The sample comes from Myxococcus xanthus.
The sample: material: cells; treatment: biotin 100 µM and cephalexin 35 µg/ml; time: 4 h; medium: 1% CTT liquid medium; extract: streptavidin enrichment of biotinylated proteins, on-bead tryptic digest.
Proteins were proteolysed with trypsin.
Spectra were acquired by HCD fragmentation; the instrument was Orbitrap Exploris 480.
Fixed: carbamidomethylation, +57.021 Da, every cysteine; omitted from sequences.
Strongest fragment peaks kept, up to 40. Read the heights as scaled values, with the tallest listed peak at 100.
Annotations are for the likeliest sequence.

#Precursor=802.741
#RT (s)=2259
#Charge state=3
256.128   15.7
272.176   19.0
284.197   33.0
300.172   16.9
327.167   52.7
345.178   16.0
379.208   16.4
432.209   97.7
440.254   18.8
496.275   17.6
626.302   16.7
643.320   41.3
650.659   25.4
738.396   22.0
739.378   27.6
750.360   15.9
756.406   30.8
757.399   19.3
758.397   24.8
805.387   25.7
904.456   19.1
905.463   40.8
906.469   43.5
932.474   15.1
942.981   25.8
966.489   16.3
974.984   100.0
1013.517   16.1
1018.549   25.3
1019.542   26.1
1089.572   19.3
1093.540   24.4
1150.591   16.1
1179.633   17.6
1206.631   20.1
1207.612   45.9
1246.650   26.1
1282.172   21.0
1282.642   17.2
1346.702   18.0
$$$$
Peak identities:
- 327.17: b4-H2O
- 345.18: b4
- 379.21: y3
- 440.25: b5-H2O
- 750.36: y6
- 942.98: y17-CH4SO++
- 974.98: y17++
- 1093.54: y9
Peptide: SLGSLPGVNEM[Oxidation]LVETLYAHGFR
Match confidence: 60%
Other possibilities: another sequence or form [40%]